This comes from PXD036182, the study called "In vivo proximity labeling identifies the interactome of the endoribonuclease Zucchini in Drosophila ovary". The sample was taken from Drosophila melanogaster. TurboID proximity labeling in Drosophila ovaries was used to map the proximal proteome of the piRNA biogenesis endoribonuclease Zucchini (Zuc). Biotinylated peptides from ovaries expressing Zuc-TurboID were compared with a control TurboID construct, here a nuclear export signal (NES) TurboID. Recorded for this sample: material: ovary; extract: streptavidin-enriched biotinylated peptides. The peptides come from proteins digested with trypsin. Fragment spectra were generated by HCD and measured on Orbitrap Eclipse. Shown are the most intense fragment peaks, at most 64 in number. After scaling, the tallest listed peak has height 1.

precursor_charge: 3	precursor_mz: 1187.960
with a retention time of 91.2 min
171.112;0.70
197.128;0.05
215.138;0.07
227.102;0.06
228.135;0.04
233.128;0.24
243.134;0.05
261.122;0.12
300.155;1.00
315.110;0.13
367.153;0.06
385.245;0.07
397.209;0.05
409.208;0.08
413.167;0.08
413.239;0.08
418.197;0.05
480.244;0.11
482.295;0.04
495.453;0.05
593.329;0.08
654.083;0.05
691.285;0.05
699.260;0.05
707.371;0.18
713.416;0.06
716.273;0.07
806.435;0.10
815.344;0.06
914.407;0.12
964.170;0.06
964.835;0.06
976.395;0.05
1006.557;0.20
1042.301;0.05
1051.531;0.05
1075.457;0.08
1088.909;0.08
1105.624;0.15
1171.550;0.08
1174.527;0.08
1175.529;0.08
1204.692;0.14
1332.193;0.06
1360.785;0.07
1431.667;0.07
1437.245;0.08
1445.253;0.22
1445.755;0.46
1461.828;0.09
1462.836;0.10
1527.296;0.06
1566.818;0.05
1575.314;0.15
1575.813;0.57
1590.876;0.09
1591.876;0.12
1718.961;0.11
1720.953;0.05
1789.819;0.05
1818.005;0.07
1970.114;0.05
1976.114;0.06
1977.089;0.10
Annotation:
171.11 → b2
215.14 → int(EI-CO)
227.10 → int(PE)
228.14 → int(NL)
233.13 → int(PY-CO)
243.13 → int(EI)
261.12 → int(PY)
300.16 → b3
385.25 → a4
409.21 → y3
413.17 → int(PEGE)
413.24 → b4
480.24 → y4
593.33 → y5
707.37 → y6
806.44 → y7
1006.56 → y9
1105.62 → y10
1204.69 → y11
1360.79 → y13
1445.25 → y28^2
1445.76 → y28^2 13C
1461.83 → y14
1462.84 → y14 13C
1575.31 → y30^2
1590.88 → y15
1591.88 → y15 13C
1718.96 → y16
1976.11 → y19
Likeliest peptide: AVEIPYPEGETSDVVSAVKETGVVVSLVNLAFDK (almost certain)
Modified residues: none
Monoisotopic mass: 3560.8502 Da
Precursor neutral mass: 3560.858 Da